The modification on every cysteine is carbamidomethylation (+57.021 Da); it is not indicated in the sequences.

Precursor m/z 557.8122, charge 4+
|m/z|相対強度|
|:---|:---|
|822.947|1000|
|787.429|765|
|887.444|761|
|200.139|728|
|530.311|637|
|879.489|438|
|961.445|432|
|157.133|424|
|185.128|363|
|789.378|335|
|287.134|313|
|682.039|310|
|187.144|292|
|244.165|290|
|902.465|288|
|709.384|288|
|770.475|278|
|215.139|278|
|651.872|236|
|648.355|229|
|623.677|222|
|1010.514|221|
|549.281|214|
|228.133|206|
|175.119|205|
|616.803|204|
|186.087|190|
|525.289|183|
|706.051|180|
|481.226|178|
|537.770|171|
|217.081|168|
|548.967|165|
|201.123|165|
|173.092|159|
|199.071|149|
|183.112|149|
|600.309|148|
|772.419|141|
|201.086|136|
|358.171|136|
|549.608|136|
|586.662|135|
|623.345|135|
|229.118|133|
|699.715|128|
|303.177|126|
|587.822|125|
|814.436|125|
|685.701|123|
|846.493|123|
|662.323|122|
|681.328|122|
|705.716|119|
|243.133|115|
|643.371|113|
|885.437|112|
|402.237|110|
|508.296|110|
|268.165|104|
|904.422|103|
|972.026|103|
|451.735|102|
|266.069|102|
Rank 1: IATGQIAGVDKDGRPLQPHVR [0.99]
Mods: none | Chemical formula: C96H162N32O29 | Calculated mass: 2227.2185 Da | Error: +0.5 ppm | Share of listed intensity explained: 49% | Cleavages seen: 13 of 20 | From protein: Echinoderm microtubule-associated protein-like 4 (EML4, Q9HC35) | Protein positions: 324-344 | Protein's organism: Homo sapiens | Stretches of unproven order: G4-Q5, G8-V9, G13-R14, P15-Q17, P18-V20
Marked peaks:
  157.13 a2
  173.09 int. AT
  175.12 y1
  185.13 b2
  186.09 int. GQ
  228.13 int. AGV
  268.17 b3-H2O
  287.13 int. TGQ
  358.17 int. ATGQ
  508.30 y4
  525.29 y14^3
  530.31 y9^2
  548.97 y15^3
  586.66 y16^3
  587.82 y10^2
  648.36 y18^3
  651.87 y11^2
  682.04 y19^3
  705.72 y20^3
  706.05 y20^3 13C
  709.38 y12^2
  787.43 y14^2
  814.44 y15-NH3^2
  822.95 y15^2
  846.49 y7
  879.49 y16^2
  972.03 y18^2

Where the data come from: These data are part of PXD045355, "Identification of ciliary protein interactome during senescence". The sample was sourced from Homo sapiens. The sample: strain: RPTEC/TERT1; material: renal proximal tubular epithelial cells; genotype: APEX2 only; extract: streptavidin enrichment of biotinylated proteins. Digestion enzyme: trypsin. Note that the instrument was Q Exactive.